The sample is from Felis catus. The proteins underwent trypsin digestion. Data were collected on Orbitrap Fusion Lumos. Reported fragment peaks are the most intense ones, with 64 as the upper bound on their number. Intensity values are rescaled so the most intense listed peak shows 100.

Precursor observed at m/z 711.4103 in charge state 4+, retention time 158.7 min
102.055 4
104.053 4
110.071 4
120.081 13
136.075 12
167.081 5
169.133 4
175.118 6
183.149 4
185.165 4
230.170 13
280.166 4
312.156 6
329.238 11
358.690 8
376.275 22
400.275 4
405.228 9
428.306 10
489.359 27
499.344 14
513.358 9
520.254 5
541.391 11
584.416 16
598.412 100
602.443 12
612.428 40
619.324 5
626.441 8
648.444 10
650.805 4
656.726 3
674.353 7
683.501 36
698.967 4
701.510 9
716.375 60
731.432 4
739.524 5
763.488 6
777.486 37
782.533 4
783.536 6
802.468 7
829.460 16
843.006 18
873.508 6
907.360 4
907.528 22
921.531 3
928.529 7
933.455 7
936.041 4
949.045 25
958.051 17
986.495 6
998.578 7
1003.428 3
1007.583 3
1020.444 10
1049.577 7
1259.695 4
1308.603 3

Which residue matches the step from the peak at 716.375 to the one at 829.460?
The spacing comes out at 113.085. That corresponds to leucine or isoleucine (L/I), residue mass 113.084.

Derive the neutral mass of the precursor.
Neutral mass = 4 × (m/z − 1.00728) = 2841.612 Da.

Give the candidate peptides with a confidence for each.
[+229.1629]-ALVILAK[+229.1629]GAEEMETVIPVDVMR (confidence 98%)

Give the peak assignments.
y6 at 716.375 | b11++ at 777.486 | b14-H2O++ at 949.045 | b13++ at 907.528 | b12++ at 843.006 | b14++ at 958.051 | y7 at 829.460 | b7++ at 584.416 | cleaved tag at 230.170 | b9++ at 648.444 | y3 at 405.228 | b3 at 513.358 | b4 at 626.441 | y6++ at 358.690 | b15-H2O++ at 998.578 | y8 at 928.529 | internal PVD at 312.156 | y1 at 175.118 | y4 at 520.254 | b5 at 739.524 | y5 at 619.324 | immonium M at 104.053 | immonium E at 102.055 | b15++ at 1007.583

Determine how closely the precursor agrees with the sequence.
The expected m/z is 711.4101, making the error +0.3 ppm.